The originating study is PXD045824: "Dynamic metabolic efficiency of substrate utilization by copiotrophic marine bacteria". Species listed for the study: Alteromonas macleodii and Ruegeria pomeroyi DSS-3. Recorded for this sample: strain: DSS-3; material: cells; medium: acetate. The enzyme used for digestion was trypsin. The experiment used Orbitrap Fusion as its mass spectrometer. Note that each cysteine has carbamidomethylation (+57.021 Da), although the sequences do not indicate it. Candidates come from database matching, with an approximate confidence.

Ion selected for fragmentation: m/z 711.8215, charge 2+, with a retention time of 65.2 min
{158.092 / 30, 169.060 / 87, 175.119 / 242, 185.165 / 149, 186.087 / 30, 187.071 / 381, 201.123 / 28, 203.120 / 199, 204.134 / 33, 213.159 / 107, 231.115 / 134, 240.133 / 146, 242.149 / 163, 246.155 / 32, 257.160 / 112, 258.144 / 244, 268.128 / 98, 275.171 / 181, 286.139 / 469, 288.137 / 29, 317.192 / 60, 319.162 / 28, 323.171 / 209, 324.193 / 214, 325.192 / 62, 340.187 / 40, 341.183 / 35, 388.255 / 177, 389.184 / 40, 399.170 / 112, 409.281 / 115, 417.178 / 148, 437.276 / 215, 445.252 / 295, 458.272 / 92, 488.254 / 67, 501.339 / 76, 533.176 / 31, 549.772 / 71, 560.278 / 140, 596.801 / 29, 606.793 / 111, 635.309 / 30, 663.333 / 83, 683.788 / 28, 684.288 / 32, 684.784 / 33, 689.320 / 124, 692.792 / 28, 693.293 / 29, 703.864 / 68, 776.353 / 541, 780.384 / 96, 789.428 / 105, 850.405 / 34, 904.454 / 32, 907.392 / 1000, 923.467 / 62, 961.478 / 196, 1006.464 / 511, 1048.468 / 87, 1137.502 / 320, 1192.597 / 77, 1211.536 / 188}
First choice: EGVMVMSEDQAAR
Posterior probability: 99%
Elemental formula: C56H95N17O22S2
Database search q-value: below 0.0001
Protein match: Homoserine O-acetyltransferase (metAA, Q5LSN6)
Location: 18-30
Taxon: Ruegeria pomeroyi
Precursor neutral mass: 1421.628 Da
What each peak is: 158.092 = y_1-NH3, 169.060 = b_2-H2O, 175.119 = y_1, 187.071 = b_2, 203.120 = int(VM-CO), 231.115 = int(VM), 246.155 = y_2, 258.144 = a_3, 268.128 = b_3-H2O, 286.139 = b_3, 288.137 = int(GVM), 317.192 = y_3, 389.184 = a_4, 399.170 = b_4-H2O, 417.178 = b_4, 445.252 = y_4, 560.278 = y_5, 689.320 = y_6, 776.353 = y_7, 907.392 = y_8, 1006.464 = y_9, 1137.502 = y_10